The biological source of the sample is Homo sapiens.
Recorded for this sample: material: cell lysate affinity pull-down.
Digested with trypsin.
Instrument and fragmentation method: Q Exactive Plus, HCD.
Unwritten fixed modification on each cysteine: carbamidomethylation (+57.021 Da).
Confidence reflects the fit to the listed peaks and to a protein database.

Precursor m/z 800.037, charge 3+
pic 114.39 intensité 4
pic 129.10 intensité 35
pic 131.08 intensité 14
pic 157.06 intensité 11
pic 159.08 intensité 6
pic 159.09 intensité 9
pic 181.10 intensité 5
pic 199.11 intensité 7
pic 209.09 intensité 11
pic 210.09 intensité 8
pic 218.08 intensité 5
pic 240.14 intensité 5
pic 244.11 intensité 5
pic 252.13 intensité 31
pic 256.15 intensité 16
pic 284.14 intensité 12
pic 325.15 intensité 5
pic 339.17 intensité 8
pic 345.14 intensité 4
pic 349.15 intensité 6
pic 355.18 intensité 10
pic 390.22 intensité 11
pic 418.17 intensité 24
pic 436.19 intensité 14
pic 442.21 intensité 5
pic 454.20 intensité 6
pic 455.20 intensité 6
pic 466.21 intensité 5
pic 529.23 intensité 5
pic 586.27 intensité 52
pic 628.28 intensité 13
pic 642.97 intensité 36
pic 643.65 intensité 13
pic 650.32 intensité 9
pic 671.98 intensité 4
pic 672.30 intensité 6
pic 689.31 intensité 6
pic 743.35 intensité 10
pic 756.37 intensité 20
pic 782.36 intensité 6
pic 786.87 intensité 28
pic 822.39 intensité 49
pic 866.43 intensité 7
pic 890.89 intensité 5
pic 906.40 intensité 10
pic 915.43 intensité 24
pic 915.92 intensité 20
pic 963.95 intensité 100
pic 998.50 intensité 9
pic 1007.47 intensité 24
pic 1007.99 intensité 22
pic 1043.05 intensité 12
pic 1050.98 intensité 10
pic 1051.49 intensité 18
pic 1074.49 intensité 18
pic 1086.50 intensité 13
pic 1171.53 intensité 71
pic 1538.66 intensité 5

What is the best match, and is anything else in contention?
{"EPASSPWASGEKPPAGSEQDGWK": "99%"}

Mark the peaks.
963.95 (y18^2+), 1171.53 (y11), 586.27 (y11^2+), 822.39 (y16^2+), 129.10 (y1-H2O), 786.87 (y15^2+), 915.43 (y17^2+), 1007.47 (y19^2+), 1074.49 (y10), 1051.49 (y20^2+ 13C), 256.15 (internal PW-CO), 131.08 (internal AS-CO), 628.28 (internal PWASGE), 1086.50 (y21^2+), 284.14 (internal PW), 390.22 (y3), 209.09 (b2-H2O), 1050.98 (y20^2+), 355.18 (internal PWA), 906.40 (y8), 743.35 (y14^2+), 650.32 (y12^2+), 159.09 (imm. W), 199.11 (a2), 454.20 (b5-H2O), 159.08 (internal AS), 244.11 (internal GW), 529.23 (y10-NH3^2+), 442.21 (internal SPWA), 345.14 (internal SEQ)